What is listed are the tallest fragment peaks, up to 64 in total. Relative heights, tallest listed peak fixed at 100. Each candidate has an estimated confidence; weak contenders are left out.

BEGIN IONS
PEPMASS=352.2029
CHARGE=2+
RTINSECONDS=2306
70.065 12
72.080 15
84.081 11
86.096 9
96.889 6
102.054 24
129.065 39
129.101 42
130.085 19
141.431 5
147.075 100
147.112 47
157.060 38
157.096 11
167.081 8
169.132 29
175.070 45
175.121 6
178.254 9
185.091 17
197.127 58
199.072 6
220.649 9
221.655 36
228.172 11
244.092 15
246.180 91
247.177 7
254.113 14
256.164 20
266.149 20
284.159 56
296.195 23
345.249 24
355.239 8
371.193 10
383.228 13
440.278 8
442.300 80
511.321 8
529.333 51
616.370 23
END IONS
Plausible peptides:
  SSSPVVK 99%
Formula: C30H54N8O11
Calculated mass: 702.3912 Da
Intensity explained: 86%
Cleavages seen: 6 of 6
Observed mass: 702.391 Da
Peptide ends: one end was not made by the enzyme
Peak labels:
70.07  Imm-P
72.08  Imm-V
84.08  Imm-K-NH3
129.10  y1-H2O
130.09  y1-NH3
147.08  a2
147.11  y1
157.06  b2-H2O
157.10  int SP-CO
167.08  int SP-H2O
169.13  int PV-CO
175.07  b2
185.09  int SP
197.13  int PV
221.66  y4^2
228.17  y2-H2O
244.09  b3-H2O
246.18  y2
256.16  y5-H2O^2
266.15  int SPV-H2O
284.16  int SPV
296.20  int PVV
345.25  y3
371.19  int SSPV
383.23  int SPVV
442.30  y4
511.32  y5-H2O
529.33  y5
616.37  y6

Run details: The sample: organism: Saccharomyces cerevisiae. Proteins were digested with trypsin. Fragmentation was done with HCD.